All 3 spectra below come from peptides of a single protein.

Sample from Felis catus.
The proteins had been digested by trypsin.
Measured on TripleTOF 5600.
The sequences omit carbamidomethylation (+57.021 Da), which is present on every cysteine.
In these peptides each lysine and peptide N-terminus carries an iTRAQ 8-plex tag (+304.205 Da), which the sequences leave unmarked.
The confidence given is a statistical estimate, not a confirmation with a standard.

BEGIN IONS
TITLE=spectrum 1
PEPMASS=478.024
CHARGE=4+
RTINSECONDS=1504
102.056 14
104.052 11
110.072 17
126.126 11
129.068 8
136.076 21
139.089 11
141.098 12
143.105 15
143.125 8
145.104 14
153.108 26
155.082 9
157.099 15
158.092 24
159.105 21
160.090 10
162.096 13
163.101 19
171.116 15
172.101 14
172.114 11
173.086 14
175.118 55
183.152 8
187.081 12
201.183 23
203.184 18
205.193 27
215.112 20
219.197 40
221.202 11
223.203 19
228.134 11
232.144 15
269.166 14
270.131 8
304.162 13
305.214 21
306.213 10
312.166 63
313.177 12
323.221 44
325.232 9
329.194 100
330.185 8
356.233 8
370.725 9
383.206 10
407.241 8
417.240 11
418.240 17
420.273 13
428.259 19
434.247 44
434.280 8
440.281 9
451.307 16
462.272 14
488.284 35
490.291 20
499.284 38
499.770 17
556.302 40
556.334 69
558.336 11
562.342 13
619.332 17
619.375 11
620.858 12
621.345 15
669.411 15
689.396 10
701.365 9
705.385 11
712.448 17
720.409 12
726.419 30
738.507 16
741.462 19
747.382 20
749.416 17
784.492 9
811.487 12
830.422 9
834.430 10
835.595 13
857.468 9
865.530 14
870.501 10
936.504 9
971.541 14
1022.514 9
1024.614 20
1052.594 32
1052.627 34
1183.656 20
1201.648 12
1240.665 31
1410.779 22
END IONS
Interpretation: EKGEMGLGAVPGR
Est. probability: 99%
Peak annotations:
* 175.118 = y1
* 232.144 = y2
* 329.194 = y3
* 428.259 = y4
* 669.411 = y7
* 726.419 = y8
* 857.468 = y9
* 434.247 = b1
* 1052.627 = b4
* 1183.656 = b5
* 1240.665 = b6
* 1410.779 = b8
* 158.092 = y1-NH3
* 215.112 = y2-NH3
* 312.166 = y3-NH3
* 1024.614 = a4
* 228.134 = internal GLG
* 102.056 = Imm-E
* 104.052 = Imm-M
* 305.214 = whole tag

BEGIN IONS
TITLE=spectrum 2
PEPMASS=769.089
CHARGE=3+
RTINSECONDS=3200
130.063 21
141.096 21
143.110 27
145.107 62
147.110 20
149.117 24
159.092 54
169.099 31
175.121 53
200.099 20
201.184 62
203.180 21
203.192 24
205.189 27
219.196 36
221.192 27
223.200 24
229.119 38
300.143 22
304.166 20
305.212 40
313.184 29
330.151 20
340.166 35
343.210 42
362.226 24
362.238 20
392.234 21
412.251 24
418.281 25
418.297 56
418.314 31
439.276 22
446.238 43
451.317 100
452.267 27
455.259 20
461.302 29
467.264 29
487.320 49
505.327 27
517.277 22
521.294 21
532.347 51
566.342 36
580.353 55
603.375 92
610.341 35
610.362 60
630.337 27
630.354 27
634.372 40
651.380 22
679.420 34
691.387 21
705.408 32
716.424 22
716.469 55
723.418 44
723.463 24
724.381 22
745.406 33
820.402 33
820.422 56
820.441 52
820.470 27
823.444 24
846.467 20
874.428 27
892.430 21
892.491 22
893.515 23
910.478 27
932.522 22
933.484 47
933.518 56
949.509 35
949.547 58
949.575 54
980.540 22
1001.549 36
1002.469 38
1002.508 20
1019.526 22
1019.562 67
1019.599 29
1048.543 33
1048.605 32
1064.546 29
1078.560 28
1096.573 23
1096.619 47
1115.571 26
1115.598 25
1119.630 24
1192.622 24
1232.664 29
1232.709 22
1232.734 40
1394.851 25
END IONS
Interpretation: FSANVSWLFPELPGLPAR
Est. probability: 99%
Peak annotations:
* 175.121 = y1
* 343.210 = y3
* 610.362 = y6
* 723.463 = y7
* 362.226 = y7++
* 949.547 = y9
* 1096.619 = y10
* 610.341 = b3
* 724.381 = b4
* 910.478 = b6
* 1096.573 = b7
* 932.522 = y9-NH3
* 521.294 = b2-H2O
* 892.491 = b6-H2O
* 1078.560 = b7-H2O
* 1192.622 = b8-NH3
* 159.092 = Imm-W
* 305.212 = whole tag

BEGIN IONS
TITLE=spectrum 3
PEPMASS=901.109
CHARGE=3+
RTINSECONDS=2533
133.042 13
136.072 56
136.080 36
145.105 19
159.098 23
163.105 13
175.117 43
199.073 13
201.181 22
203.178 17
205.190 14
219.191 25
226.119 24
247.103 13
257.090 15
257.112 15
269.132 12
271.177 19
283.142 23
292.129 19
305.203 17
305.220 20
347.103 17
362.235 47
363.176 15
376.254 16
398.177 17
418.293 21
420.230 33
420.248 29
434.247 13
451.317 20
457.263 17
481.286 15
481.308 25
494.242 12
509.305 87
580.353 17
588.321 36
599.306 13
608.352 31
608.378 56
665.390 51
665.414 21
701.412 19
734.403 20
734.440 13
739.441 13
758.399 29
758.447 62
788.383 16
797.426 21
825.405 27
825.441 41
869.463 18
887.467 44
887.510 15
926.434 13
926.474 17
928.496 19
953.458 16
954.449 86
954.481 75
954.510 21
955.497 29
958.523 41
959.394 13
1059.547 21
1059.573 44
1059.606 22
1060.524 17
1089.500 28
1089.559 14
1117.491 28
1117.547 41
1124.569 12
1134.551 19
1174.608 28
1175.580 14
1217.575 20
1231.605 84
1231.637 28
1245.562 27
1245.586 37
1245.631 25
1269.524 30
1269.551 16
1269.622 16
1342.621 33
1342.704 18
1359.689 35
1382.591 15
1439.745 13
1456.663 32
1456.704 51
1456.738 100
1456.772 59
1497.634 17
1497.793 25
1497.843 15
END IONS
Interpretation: GFVGCEYQPQGDTAEGLNWLR
Est. probability: 99%
Peak annotations:
* 175.117 = y1
* 588.321 = y4
* 701.412 = y5
* 887.467 = y7
* 958.523 = y8
* 1059.547 = y9
* 1174.608 = y10
* 1231.605 = y11
* 1359.689 = y12
* 1456.704 = y13
* 362.235 = b1
* 509.305 = b2
* 608.378 = b3
* 665.390 = b4
* 954.481 = b6
* 1117.547 = b7
* 1245.586 = b8
* 1342.621 = b9
* 271.177 = y2-NH3
* 457.263 = y3-NH3
* 869.463 = y7-H2O
* 481.308 = a2
* 926.474 = a6
* 283.142 = internal PQG
* 347.103 = internal GCE
* 133.042 = Imm-C(cam)

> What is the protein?
Hydroxypyruvate isomerase (putative) (HYI, A0ABI8AF89).

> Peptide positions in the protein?
FSANVSWLFPELPGLPAR (6-23), EKGEMGLGAVPGR (70-82), GFVGCEYQPQGDTAEGLNWLR (330-350).

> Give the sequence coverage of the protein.
52 of its 363 residues (14%).